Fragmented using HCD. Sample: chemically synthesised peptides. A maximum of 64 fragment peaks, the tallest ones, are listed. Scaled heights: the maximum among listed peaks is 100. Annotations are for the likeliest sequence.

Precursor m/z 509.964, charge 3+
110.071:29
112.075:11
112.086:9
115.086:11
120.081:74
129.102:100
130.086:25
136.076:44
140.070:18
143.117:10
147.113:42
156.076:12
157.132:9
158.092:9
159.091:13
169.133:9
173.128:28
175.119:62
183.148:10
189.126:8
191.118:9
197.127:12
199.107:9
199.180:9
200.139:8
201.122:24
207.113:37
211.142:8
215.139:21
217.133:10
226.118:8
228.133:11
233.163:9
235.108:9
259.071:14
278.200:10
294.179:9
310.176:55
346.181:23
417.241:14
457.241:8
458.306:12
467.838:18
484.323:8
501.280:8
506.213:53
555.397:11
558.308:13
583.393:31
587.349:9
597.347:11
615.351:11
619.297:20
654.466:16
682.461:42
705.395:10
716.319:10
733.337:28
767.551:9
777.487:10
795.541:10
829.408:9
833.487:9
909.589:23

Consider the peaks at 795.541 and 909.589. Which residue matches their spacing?
The residue matching the gap of 114.048 is asparagine (N), residue mass 114.043.

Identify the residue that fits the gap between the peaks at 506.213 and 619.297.
A gap of 113.084 fits leucine or isoleucine (L/I), residue mass 113.084.

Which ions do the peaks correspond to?
- 175.119: y1
- 346.181: y3
- 506.213: y4
- 619.297: y5
- 733.337: y6
- 215.139: b2
- 484.323: b4
- 583.393: b5
- 682.461: b6
- 795.541: b7
- 909.589: b8
- 158.092: y1-NH3
- 716.319: y6-NH3
- 829.408: y7-NH3
- 197.127: b2-H2O
- 555.397: a5
- 654.466: a6
- 767.551: a7
- 112.086: imm(R-NH3)

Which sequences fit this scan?
1. LTRIVVLNLC[Carbamidomethyl]GNR	99%